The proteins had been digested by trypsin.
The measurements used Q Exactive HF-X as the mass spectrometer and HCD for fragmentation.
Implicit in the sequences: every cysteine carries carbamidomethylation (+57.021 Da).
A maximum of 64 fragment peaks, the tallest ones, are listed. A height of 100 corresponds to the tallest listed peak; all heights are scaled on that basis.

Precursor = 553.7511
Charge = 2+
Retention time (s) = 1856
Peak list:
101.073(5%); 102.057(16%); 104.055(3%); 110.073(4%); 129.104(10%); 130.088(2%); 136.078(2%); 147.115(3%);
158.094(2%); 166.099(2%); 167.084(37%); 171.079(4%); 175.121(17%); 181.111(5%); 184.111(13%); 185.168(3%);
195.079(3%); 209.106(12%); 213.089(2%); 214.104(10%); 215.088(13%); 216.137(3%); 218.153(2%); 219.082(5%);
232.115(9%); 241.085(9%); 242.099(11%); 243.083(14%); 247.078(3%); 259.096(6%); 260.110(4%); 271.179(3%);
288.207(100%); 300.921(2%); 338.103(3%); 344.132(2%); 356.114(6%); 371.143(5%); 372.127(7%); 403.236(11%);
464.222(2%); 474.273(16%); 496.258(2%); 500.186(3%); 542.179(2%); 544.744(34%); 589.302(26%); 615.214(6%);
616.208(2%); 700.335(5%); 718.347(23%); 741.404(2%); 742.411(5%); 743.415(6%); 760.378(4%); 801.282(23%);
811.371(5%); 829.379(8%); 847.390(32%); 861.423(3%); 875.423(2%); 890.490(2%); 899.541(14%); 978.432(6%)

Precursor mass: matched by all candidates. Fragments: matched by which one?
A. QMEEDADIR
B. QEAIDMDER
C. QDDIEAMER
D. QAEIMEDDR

A
b and y ion matches: 9 for A, 2 for B, 2 for C and 2 for D.

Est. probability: 99%
Peak assignments:
a1	101.073
Imm-E	102.057
Imm-M	104.055
y1-NH3	158.094
y1	175.121
a2	232.115
EE-H2O internal	241.085
b2-H2O	242.099
b2-NH3	243.083
EE internal	259.096
b2	260.110
y2-NH3	271.179
y2	288.207
b3-H2O	371.143
b3-NH3	372.127
y3	403.236
y4	474.273
b4-H2O	500.186
prec-H2O^2	544.744
y5	589.302
b5-H2O	615.214
y6-H2O	700.335
y6	718.347
b7-H2O	801.282
y7-H2O	829.379
y7	847.390
y8	978.432